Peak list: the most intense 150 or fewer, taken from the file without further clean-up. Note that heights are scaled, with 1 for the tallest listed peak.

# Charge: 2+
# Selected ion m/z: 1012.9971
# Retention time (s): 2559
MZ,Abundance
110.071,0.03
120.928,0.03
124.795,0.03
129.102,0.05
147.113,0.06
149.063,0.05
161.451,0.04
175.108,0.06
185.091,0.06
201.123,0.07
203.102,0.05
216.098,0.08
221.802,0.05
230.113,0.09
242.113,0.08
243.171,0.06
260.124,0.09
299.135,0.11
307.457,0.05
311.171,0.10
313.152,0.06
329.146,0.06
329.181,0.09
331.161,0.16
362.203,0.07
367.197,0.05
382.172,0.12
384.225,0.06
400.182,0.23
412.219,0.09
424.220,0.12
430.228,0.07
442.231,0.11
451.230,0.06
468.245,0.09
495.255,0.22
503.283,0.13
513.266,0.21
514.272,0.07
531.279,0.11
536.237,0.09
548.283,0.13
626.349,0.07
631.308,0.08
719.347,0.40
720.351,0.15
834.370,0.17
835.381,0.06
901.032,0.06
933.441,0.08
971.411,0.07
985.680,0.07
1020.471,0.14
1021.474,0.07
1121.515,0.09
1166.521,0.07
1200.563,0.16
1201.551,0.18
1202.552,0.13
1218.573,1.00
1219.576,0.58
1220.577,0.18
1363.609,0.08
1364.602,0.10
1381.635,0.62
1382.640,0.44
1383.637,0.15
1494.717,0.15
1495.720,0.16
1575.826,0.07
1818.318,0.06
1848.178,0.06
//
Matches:
- TTGASIIYPTSVN[Deamidated]GNWNTK, almost certain, 98%
Mods: deamidation on N13 | Molecular formula: C89H137N23O31 | Theoretical neutral mass: 2023.9851 Da | Intensity explained: 75%
Peak labels: 129.102 is y1-H2O, 147.113 is y1, 175.108 is a2, 185.091 is b2-H2O, 201.123 is internal SI, 203.102 is b2, 216.098 is internal NT, 230.113 is internal TGA, 242.113 is b3-H2O, 260.124 is b3, 313.152 is b4-H2O, 329.181 is internal GASI, 331.161 is b4, 362.203 is y3, 400.182 is b5-H2O, 503.283 is a6, 513.266 is b6-H2O, 514.272 is b6-H2O 13C, 531.279 is b6, 548.283 is y4, 626.349 is b7-H2O, 719.347 is y6, 720.351 is y6 13C, 834.370 is y7, 835.381 is y7 13C, 933.441 is y8, 1020.471 is y9, 1021.474 is y9 13C, 1121.515 is y10, 1200.563 is y11-H2O, 1201.551 is y11-NH3, 1202.552 is y11-NH3 13C, 1218.573 is y11, 1219.576 is y11 13C, 1220.577 is y11 13C2, 1364.602 is y12-NH3, 1381.635 is y12, 1382.640 is y12 13C, 1383.637 is y12 13C2, 1494.717 is y13, 1495.720 is y13 13C

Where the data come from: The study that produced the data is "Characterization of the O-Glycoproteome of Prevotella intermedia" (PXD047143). This one is from Prevotella intermedia ATCC 25611 = DSM 20706. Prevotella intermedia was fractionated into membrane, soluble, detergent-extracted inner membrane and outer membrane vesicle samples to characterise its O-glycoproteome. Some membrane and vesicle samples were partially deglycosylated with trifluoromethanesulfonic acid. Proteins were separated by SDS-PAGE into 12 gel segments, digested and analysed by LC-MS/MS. Recorded for this sample: strain: ATCC 25611. The protease here was trypsin. The mass spectrometer used for acquisition was Orbitrap Fusion Lumos.